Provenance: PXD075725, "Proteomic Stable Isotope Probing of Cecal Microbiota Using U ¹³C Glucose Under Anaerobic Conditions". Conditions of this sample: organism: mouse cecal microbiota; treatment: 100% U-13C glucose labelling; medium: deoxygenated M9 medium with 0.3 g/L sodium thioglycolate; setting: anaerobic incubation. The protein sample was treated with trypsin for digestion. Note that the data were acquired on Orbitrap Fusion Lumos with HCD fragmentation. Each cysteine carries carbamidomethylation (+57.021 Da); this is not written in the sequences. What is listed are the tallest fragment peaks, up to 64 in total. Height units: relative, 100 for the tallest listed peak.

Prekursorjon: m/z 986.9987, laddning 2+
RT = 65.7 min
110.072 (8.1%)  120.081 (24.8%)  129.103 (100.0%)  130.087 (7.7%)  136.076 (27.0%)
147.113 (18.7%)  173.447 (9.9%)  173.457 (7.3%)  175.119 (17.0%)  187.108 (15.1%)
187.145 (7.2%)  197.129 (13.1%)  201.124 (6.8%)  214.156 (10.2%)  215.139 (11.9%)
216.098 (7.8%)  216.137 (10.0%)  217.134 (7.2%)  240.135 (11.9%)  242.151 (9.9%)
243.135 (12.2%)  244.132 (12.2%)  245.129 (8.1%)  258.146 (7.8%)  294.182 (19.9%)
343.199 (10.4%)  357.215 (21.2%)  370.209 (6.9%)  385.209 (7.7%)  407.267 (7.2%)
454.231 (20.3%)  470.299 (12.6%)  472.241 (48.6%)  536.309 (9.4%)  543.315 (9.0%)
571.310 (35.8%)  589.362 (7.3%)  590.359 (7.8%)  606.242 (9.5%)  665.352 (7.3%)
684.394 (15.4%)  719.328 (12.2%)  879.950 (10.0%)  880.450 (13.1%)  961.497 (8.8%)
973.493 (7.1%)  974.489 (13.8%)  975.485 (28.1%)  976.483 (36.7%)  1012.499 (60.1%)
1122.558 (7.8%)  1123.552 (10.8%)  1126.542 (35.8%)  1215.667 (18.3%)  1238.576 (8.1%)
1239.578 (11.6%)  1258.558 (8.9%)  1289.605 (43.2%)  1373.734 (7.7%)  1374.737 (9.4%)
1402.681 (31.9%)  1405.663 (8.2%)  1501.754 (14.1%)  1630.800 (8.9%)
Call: DVKEVIYNPSYEELFK - firm, 99%
Modifications: none | Elemental formula: C92H137N19O29 | Theoretical neutral mass: 1971.9830 Da | Cleavages seen: 12 of 15 | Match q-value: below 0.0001
Annotation: Imm-F (120.081), y1-18 (129.103), y1-17 (130.087), Imm-Y (136.076), y1 (147.113), a2 (187.108), internal-EL-28 (215.139), internal-KE-18 (240.135), internal-EL (243.135), internal-KE (258.146), y2 (294.182), b3 (343.199), internal-VKE (357.215), y3 (407.267), b4-18 (454.231), internal-KEVI (470.299), b4 (472.241), y4 (536.309), a5 (543.315), b5 (571.310), internal-PSYEE (606.242), y5 (665.352), b6 (684.394), internal-PSYEEL (719.328), y14^2 (879.950), y14^2 isotope (880.450), b8 (961.497), y8 (1012.499), y9 (1126.542), y10 (1289.605), y11 (1402.681), y12 (1501.754), y13 (1630.800)